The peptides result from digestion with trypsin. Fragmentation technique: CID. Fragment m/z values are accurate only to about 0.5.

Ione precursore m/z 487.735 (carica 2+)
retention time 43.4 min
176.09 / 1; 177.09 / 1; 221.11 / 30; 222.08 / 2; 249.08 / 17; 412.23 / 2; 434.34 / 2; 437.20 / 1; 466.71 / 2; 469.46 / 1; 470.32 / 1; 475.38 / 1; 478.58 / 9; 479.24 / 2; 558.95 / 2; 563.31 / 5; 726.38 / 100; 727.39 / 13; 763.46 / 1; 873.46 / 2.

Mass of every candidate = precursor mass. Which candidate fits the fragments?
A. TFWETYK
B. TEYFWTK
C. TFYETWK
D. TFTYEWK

Answer: C

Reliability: confident, 99%
Marked peaks: y5 = 726.38, a2 = 221.11, b2 = 249.08, y5 M+1 = 727.39, precursor-H2O^2+ = 478.58, y4 = 563.31, y3 = 434.34, b3 = 412.23